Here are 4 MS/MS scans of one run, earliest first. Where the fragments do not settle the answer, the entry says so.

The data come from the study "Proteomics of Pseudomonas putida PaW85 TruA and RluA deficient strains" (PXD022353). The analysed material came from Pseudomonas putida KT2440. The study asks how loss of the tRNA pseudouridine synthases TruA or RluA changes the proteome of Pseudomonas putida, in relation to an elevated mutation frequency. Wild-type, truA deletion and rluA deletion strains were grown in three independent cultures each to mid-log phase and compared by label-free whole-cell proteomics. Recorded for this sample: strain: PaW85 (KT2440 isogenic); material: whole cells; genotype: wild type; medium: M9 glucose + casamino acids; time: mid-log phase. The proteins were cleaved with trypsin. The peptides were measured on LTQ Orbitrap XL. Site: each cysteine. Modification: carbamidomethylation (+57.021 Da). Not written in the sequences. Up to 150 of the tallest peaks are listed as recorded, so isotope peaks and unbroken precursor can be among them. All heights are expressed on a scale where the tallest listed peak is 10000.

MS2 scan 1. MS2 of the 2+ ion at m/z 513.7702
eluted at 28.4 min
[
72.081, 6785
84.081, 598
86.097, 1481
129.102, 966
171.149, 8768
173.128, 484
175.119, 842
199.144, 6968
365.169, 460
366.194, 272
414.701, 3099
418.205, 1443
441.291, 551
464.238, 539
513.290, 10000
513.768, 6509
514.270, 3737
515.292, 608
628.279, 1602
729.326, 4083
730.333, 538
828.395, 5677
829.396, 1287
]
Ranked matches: {"VVVTDSHNR": "strong, 90%"}
Error: +0.4 ppm
Intensity explained: 78%
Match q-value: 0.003
Observed mass: 1025.526 Da
Fragment ions: 72.081 Imm-V; 171.149 a2; 175.119 y1; 199.144 b2; 365.169 y6²⁺; 414.701 y7²⁺; 418.205 b8-NH3²⁺; 464.238 y8²⁺; 513.768 prec²⁺; 514.270 prec²⁺ M+1; 628.279 y5; 729.326 y6; 730.333 y6 M+1; 828.395 y7; 829.396 y7 M+1

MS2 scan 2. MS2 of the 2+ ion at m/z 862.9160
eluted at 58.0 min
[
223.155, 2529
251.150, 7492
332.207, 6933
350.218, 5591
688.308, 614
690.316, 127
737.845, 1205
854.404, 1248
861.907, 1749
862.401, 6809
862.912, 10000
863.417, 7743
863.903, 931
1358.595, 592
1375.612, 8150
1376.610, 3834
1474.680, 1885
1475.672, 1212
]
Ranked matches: {"HLVPEKESDNENWK": "weak, 60%"}
Observed mass: 1723.817 Da
Fragment ions: 223.155 a2; 251.150 b2; 332.207 b3-H2O; 350.218 b3; 688.308 y11²⁺; 690.316 y5; 737.845 y12²⁺; 854.404 prec-NH3²⁺; 862.912 prec²⁺; 863.417 prec²⁺ M+1; 1358.595 y11-NH3; 1375.612 y11; 1376.610 y11 M+1; 1474.680 y12; 1475.672 y12 M+1

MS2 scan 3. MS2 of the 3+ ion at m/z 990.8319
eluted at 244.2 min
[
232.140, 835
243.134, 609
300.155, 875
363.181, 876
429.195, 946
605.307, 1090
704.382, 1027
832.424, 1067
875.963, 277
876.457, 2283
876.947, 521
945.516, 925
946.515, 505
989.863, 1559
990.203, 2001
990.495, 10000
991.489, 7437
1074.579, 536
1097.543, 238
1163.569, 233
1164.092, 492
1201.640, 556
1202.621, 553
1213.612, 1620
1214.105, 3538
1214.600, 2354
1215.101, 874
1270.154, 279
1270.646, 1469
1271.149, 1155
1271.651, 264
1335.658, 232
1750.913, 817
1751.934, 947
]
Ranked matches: no reliable match
Observed mass: 2969.474 Da

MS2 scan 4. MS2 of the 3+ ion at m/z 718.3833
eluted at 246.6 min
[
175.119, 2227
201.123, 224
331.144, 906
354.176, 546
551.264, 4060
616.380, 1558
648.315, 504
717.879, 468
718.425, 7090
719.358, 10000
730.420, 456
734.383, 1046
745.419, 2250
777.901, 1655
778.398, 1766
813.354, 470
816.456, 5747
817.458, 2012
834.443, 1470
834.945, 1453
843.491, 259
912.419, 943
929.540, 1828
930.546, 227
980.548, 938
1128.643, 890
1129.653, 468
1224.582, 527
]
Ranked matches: {"GLCEPQQVLAQIAESQLLR": "strong, 95%"}
Error: -1.4 ppm
Intensity explained: 39%
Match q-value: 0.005
Observed mass: 2152.128 Da
Fragment ions: 175.119 y1; 331.144 b3; 354.176 internal PQQ; 616.380 y5; 745.419 y6; 813.354 b7; 816.456 y7; 817.458 y7 M+1; 912.419 b8; 929.540 y8; 930.546 y8 M+1; 1128.643 y10; 1129.653 y10 M+1